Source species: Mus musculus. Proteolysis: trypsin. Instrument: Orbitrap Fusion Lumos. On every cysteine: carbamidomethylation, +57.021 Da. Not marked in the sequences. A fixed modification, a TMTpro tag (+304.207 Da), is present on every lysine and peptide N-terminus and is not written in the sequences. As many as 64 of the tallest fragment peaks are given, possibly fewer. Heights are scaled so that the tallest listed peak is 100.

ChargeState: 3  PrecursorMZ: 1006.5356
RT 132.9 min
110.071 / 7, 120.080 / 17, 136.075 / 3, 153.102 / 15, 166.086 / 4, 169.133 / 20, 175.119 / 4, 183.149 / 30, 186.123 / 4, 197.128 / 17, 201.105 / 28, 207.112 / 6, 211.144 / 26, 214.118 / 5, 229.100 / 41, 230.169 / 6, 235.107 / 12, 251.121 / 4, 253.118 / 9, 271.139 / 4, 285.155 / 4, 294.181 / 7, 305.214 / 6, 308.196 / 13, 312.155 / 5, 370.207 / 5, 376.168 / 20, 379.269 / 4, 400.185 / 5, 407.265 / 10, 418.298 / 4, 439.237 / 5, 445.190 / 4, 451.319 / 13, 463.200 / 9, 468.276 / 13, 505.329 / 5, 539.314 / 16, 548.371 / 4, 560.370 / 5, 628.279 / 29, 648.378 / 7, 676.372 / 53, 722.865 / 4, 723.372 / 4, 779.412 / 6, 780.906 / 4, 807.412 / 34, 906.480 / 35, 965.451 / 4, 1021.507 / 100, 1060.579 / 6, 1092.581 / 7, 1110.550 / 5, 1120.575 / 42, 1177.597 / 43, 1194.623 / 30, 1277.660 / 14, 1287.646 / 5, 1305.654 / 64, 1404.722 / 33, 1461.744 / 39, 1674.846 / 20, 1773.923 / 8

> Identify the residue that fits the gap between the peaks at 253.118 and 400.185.
For a gap of 147.067, the match is phenylalanine (F), with residue mass 147.068.

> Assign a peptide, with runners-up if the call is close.
  YAHMVDVGQVGVNVPIPVPLPMFSF (0.99)

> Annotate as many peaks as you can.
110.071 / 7 H immonium, 120.080 / 17 F immonium, 136.075 / 3 Y immonium, 153.102 / 15 ?, 166.086 / 4 y1, 169.133 / 20 int VP-CO, 175.119 / 4 ?, 183.149 / 30 int PI-CO, 186.123 / 4 int VN-CO, 197.128 / 17 int VP, 201.105 / 28 int PM-CO, 207.112 / 6 ?, 211.144 / 26 int PI, 214.118 / 5 int VN, 229.100 / 41 int PM, 230.169 / 6 ?, 235.107 / 12 y2-H2O, 251.121 / 4 ?, 253.118 / 9 y2, 271.139 / 4 int GVN, 285.155 / 4 int VGQ, 294.181 / 7 int PVP, 305.214 / 6 intact tag, 308.196 / 13 int PIP, 312.155 / 5 ?, 370.207 / 5 int VGVN, 376.168 / 20 int PMF, 379.269 / 4 ?, 400.185 / 5 y3, 407.265 / 10 int VPIP, 418.298 / 4 ?, 439.237 / 5 int PLPM, 445.190 / 4 ?, 451.319 / 13 ?, 463.200 / 9 int PMFS, 468.276 / 13 b1, 505.329 / 5 ?, 539.314 / 16 b2, 548.371 / 4 ?, 560.370 / 5 ?, 628.279 / 29 y5, 648.378 / 7 a3, 676.372 / 53 b3, 722.865 / 4 b11-NH3²⁺, 723.372 / 4 b11-NH3²⁺ isotope, 779.412 / 6 a4, 780.906 / 4 b12²⁺, 807.412 / 34 b4, 906.480 / 35 b5, 965.451 / 4 ?, 1021.507 / 100 b6, 1060.579 / 6 ?, 1092.581 / 7 a7, 1110.550 / 5 ?, 1120.575 / 42 b7, 1177.597 / 43 b8, 1194.623 / 30 ?, 1277.660 / 14 a9, 1287.646 / 5 b9-H2O, 1305.654 / 64 b9, 1404.722 / 33 b10, 1461.744 / 39 b11, 1674.846 / 20 b13, 1773.923 / 8 b14

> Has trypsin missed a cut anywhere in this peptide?
Missed cleavages: none.

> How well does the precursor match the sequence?
With a calculated m/z of 1006.5366, the error comes to -1.0 ppm.

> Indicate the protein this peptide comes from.
Methylmalonate-semialdehyde/malonate-semialdehyde dehydrogenase [acylating], mitochondrial (Aldh6a1, Q9EQ20), residues 460 to 484.